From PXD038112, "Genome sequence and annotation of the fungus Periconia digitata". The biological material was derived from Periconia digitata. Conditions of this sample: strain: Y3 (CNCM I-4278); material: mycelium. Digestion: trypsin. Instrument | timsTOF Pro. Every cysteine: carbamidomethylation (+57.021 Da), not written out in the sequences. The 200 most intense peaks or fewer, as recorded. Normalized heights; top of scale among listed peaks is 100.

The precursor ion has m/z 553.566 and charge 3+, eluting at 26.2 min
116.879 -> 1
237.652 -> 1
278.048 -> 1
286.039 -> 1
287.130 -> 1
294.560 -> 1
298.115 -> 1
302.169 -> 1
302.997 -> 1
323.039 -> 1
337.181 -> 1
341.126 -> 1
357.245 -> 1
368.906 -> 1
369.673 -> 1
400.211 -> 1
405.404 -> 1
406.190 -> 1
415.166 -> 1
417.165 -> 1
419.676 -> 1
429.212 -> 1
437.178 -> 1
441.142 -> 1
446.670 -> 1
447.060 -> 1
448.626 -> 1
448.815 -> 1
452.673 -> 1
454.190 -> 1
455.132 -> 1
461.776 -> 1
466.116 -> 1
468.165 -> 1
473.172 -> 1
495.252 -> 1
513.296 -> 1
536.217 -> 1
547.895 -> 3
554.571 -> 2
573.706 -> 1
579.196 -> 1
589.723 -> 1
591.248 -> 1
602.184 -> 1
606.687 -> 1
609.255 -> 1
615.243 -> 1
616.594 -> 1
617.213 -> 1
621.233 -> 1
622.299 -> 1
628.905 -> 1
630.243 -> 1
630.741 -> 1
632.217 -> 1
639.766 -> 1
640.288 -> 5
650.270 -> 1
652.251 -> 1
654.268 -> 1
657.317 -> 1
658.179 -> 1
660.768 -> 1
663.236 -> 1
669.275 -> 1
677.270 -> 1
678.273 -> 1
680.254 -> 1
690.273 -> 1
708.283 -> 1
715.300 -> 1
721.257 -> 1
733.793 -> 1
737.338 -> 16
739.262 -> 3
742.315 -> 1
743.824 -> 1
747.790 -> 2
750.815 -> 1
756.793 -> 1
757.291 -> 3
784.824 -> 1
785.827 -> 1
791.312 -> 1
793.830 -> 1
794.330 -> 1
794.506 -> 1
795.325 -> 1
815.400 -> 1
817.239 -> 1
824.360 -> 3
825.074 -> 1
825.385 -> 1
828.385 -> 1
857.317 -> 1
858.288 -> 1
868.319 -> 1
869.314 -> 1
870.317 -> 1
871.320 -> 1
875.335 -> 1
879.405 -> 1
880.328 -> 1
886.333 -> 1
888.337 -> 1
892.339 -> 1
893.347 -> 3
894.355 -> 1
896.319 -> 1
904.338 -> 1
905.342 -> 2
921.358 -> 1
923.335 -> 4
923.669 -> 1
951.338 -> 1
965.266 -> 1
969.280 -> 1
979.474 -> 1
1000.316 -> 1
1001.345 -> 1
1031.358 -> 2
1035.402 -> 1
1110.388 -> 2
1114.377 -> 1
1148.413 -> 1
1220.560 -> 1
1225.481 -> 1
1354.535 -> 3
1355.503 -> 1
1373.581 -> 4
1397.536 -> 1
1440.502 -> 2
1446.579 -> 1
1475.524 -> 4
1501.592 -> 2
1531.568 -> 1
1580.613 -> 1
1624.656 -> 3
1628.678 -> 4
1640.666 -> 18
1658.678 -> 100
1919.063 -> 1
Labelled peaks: b3 287.130 | b4 400.211 | y4 406.190 | b5 513.296 | prec-NH3+++ 547.895 | y12-H2O++ 621.233 | y12++ 630.243 | y6 640.288 | y7 737.338 | y14++ 750.815 | y15++ 794.330 | y8 824.360 | b9-H2O 904.338 | y13-H2O 1354.535 | y13-NH3 1355.503 | b14 1397.536 | prec 1658.678
Suggested sequence: ASQLLDGPSPSFSGDK with an iron(III) ion in place of three protons (+52.911 Da) (unlocalised) [0.40]